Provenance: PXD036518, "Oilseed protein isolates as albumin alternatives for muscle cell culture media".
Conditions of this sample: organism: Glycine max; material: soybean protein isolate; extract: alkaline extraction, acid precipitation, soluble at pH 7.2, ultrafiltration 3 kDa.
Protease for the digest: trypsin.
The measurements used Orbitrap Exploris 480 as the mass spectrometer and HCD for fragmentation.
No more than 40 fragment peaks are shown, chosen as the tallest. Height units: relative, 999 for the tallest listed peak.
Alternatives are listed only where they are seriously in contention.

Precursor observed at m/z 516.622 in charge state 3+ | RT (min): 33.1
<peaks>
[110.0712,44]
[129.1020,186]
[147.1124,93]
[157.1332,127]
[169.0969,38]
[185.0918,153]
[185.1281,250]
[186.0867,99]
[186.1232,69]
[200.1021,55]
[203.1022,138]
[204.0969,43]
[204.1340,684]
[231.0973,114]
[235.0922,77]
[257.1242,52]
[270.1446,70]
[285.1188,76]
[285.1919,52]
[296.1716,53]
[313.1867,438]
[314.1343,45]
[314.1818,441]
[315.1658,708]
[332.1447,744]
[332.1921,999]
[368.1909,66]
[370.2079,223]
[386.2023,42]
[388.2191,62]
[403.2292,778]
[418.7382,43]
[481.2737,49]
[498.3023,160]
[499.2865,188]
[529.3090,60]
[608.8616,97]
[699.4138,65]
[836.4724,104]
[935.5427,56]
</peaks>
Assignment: TETPAIVHAVPEKR
ID confidence: fairly confident
Mods: none
Matched intensity: 19%
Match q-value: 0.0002
Residues whose order the peaks leave open: T1-E2, P4-I6, A9-V10, P11-R14
Marked peaks: b3 (332.1447) | a2 (203.1022) | b2 (231.0973) | y7 (836.4724) | y11²⁺ (608.8616) | y6 (699.4138) | y4 (529.3090) | y8 (935.5427) | b3-H2O (314.1343) | imm(H) (110.0712) | y7²⁺ (418.7382)